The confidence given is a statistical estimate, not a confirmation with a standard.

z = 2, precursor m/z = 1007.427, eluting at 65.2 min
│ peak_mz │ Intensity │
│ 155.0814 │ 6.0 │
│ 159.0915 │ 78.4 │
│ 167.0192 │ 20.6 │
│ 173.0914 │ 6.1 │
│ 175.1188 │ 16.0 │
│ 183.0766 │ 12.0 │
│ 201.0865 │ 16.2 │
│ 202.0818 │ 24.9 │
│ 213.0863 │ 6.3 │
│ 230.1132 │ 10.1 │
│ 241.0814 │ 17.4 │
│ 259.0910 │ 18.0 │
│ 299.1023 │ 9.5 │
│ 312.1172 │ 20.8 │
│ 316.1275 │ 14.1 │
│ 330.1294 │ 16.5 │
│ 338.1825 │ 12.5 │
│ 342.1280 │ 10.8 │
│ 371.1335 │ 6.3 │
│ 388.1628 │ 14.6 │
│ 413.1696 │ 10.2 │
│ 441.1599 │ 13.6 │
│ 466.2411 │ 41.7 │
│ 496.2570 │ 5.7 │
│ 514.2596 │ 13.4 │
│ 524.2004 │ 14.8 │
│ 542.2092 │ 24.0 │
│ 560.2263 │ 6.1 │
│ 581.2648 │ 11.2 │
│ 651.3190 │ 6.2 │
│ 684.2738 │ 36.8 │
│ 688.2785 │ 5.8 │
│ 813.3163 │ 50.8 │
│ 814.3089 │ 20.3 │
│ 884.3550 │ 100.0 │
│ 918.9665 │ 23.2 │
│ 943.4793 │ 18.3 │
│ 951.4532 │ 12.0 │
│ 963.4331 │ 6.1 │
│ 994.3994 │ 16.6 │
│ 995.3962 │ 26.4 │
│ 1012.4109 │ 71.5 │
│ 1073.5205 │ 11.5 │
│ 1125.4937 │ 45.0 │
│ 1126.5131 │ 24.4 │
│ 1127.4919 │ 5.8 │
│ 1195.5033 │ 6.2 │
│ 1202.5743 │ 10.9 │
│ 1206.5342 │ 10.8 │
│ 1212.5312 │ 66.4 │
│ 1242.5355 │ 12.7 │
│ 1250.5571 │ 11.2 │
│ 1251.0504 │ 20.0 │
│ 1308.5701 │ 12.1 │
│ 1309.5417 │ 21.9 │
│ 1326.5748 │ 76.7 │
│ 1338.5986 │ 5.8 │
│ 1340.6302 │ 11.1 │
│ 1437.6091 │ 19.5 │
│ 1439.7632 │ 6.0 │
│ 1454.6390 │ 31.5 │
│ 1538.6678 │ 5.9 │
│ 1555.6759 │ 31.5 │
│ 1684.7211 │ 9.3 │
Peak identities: [(173.0914, "a2"), (175.1188, "y1"), (183.0766, "b2-H2O"), (201.0865, "b2"), (202.0818, "int(NS)"), (230.1132, "int(TQ)"), (241.0814, "int(EE-H2O)"), (259.0910, "int(EE)"), (312.1172, "b3-H2O"), (330.1294, "b3"), (338.1825, "y2"), (441.1599, "b4-H2O"), (466.2411, "y3"), (542.2092, "b5-H2O"), (560.2263, "b5"), (581.2648, "y4"), (684.2738, "y5"), (688.2785, "b6"), (813.3163, "y6"), (884.3550, "y7"), (994.3994, "y8-H2O"), (995.3962, "y8-NH3"), (1012.4109, "y8"), (1125.4937, "y9"), (1195.5033, "y10-NH3"), (1212.5312, "y10"), (1308.5701, "y11-H2O"), (1309.5417, "y11-NH3"), (1326.5748, "y11"), (1437.6091, "y12-NH3"), (1454.6390, "y12"), (1538.6678, "y13-NH3"), (1555.6759, "y13"), (1684.7211, "y14")]
Peptide candidates: {"EAEETQNSLQAECDQYR": "99%"}
Mods: none
Formula: C80H124N24O35S
Calculated mass: 2012.8382 Da
Intensity explained: 68%
Protein: Ribosome-binding protein 1 (Rrbp1, F1M853)
Taxon: Rattus norvegicus
Order not fixed by the main ion series: E1-A2

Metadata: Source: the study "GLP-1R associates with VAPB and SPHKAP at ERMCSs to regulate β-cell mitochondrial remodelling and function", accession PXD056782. In terms of species, the sample is from Rattus norvegicus. Proteins were proteolysed with trypsin. Instrument = Q Exactive; fragmentation = HCD.